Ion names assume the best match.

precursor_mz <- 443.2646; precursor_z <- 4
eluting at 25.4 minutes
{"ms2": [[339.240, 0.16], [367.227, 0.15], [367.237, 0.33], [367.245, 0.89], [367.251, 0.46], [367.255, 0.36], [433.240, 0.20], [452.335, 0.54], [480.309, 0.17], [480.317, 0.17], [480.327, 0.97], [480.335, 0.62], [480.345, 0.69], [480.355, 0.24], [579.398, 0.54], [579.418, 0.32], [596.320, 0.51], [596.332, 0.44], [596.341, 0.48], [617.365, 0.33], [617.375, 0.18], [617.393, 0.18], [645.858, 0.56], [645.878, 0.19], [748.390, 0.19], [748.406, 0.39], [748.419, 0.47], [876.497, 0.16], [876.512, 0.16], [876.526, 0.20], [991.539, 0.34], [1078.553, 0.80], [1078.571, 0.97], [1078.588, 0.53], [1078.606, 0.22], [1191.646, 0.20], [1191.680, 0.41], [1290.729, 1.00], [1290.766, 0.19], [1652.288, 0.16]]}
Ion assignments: y5 617.365, y6 +M 748.406, y7 +K 876.497, y8 +D 991.539, y9 +S 1078.553, y10 +I 1191.646, y10 2+ 596.320, y11 +V 1290.729, y11 2+ 645.858, b3 +RPI 367.245, b4 +I 480.327, b5 +V 579.398, b8-H2O 876.526, a3 339.240, a4 452.335
Call: RPIIVISDKMLRSLE 99%
Modified residues: none
Elemental formula: C78H140N22O22S
Theoretical neutral mass: 1769.0233 Da
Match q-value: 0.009
Species: Homo sapiens

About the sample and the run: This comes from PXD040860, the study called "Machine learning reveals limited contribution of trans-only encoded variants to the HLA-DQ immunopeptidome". The analysed material came from Homo sapiens. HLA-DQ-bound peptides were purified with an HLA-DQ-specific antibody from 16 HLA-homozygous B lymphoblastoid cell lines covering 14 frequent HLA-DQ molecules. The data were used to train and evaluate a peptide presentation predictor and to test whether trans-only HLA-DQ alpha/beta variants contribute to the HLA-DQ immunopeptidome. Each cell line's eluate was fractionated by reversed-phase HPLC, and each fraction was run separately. Conditions of this sample: run type: fraction series; strain: IHW09023; material: HLA-homozygous B lymphoblastoid cells; medium: RPMI with 15% fetal bovine serum and sodium pyruvate; extract: HLA-DQ-bound peptides (SPVL3 antibody affinity eluate); fraction: RP-HPLC fraction 24. Protease digestion: not performed. The instrument was TripleTOF 5600.